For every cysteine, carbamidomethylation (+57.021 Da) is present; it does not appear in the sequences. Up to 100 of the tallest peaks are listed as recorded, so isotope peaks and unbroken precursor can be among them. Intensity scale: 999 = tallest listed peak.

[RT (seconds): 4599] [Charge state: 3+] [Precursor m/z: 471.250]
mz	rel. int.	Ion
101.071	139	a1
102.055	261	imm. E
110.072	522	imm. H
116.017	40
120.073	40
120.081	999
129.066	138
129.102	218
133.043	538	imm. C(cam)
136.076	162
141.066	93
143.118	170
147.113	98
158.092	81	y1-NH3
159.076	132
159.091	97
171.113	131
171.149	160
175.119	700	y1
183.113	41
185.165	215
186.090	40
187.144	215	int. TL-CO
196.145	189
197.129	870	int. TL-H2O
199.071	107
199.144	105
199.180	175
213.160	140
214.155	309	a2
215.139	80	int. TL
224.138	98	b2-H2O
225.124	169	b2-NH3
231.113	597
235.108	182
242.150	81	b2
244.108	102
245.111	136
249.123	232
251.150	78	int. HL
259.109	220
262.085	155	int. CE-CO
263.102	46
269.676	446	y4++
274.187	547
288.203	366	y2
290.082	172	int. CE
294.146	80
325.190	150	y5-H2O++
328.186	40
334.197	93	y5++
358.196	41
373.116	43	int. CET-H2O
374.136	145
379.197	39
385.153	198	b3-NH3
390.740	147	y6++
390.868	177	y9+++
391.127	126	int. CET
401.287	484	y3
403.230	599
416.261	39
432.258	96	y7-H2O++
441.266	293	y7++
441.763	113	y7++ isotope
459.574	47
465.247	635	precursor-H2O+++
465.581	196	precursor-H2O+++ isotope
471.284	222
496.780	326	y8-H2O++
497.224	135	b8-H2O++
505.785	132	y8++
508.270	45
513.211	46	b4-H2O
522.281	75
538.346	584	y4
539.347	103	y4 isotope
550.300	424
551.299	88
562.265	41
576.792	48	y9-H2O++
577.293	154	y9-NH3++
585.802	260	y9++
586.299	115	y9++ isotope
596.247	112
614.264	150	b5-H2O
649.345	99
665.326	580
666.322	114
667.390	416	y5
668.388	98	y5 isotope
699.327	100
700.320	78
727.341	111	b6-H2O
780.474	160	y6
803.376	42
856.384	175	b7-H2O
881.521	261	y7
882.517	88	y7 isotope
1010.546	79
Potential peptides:
- QLCETLEHLIR (0.99)
Modified residues: only the fixed ones
Matched intensity: 57%
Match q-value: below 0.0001
Taxon: Escherichia coli
Order not fixed by the main ion series: Q1-L2

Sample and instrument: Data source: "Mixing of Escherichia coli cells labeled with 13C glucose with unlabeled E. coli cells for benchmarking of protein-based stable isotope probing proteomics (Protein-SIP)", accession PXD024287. The origin of the sample is Escherichia coli. Enzymatic digestion was performed using trypsin. The fragmentation method was HCD, and the measurements were made on Q Exactive Plus.